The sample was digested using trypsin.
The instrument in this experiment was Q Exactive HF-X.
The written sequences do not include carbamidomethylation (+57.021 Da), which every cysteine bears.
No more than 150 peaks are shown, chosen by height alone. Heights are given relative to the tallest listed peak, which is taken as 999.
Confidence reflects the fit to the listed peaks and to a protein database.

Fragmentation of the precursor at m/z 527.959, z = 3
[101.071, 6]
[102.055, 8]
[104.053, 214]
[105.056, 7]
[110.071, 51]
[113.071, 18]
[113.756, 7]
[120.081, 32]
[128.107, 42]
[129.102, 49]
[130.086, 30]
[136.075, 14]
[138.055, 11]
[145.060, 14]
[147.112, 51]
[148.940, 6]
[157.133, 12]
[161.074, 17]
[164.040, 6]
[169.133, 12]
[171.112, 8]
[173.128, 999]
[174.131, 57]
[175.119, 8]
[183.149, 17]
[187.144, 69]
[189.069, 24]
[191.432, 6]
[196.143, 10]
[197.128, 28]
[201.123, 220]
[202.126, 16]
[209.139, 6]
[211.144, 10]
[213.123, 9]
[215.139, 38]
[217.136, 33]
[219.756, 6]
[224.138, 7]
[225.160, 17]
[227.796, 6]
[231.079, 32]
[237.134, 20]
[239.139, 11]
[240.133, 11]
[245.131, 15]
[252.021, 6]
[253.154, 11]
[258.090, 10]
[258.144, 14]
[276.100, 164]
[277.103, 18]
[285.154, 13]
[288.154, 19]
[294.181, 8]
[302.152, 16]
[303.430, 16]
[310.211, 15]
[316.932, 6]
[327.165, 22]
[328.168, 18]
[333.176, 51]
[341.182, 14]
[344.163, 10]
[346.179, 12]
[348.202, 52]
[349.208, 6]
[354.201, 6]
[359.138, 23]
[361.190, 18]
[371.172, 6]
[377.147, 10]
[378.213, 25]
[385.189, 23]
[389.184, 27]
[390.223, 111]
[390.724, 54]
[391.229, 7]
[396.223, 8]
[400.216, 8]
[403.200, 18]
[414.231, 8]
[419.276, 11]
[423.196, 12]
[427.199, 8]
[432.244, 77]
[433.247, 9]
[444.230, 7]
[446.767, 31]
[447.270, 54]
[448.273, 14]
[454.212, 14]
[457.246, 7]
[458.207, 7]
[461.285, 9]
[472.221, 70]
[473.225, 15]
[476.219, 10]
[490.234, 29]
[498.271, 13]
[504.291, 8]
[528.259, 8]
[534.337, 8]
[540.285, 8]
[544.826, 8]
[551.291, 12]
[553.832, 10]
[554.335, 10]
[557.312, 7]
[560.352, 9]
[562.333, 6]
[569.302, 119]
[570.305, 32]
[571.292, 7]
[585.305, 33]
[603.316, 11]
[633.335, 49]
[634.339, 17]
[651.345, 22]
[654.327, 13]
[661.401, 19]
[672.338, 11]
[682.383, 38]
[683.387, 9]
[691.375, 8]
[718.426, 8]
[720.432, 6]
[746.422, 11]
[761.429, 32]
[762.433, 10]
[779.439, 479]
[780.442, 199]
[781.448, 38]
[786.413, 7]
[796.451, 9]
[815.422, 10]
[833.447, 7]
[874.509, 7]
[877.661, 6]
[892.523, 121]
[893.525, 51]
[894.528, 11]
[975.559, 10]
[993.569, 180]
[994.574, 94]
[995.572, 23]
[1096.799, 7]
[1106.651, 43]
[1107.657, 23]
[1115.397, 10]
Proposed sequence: SLSGMLTLPLHVGEK [99%]
Calculated mass: 1580.8596 Da
Explained intensity: 83%
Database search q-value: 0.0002
Measured neutral mass: 1580.855 Da
Order taken from the database: S1-L2, G4-M5, G13-E14
Fragment assignments:
- y1 +K, 147.112
- y3 +GE, 333.176
- y4 +V, 432.244
- y5 +H, 569.302
- y5++, 285.154
- y6 +L, 682.383
- y7 +P, 779.439
- y7++, 390.223
- y8 +L, 892.523
- y8++, 446.767
- y9 +T, 993.569
- y10 +L, 1106.651
- y10++, 553.832
- y13++ +SGM, 691.375
- b2 +SL, 201.123
- b3 +S, 288.154
- b5 +GM, 476.219
- y1-H2O, 129.102
- y1-NH3, 130.086
- y2-H2O, 258.144
- y4-H2O, 414.231
- y5-H2O, 551.291
- y7-H2O, 761.429
- y8-H2O, 874.509
- y9-H2O, 975.559
- y10-H2O++, 544.826
- b4-H2O, 327.165
- b5-H2O, 458.207
- b6-H2O, 571.292
- b7-H2O, 672.338
- a2, 173.128
- internal-SG, 145.060
- internal-GM-CO, 161.074
- internal-LP-CO, 183.149
- internal-LT-CO, 187.144
- internal-GM, 189.069
- internal-LT-H2O, 197.128
- internal-HV-CO, 209.139
- internal-LP, 211.144
- internal-LT, 215.139
- internal-ML-CO, 217.136
- internal-HV, 237.134
- internal-ML, 245.131
- internal-SGM-H2O, 258.090
- internal-SGM, 276.100
- internal-GML, 302.152
- internal-MLT-H2O, 328.168
- internal-MLT, 346.179
- internal-PLH, 348.202
- internal-LSGM, 389.184
- internal-GMLT, 403.200
- internal-HVGE, 423.196
- internal-PLHV, 447.270
- internal-LPLH, 461.285
- internal-PLHVG, 504.291
- internal-PLHVGE, 633.335
- imm E, 102.055
- imm M, 104.053
- imm H, 110.071
- imm M M+1, 105.056
- a2 M+1, 174.131
- b2 M+1, 202.126
- internal-SGM M+1, 277.103
- internal-PLH M+1, 349.208
- y7++ M+1, 390.724
- y7++ M+2, 391.229
- y4 M+1, 433.247
- internal-PLHV M+1, 448.273
- y10++ M+1, 554.335
- y5 M+1, 570.305
- internal-PLHVGE M+1, 634.339
- y6 M+1, 683.387
- y7-H2O M+1, 762.433
- y7 M+1, 780.442
- y7 M+2, 781.448
- y8 M+1, 893.525
- y8 M+2, 894.528
- y9 M+1, 994.574
- y9 M+2, 995.572
- y10 M+1, 1107.657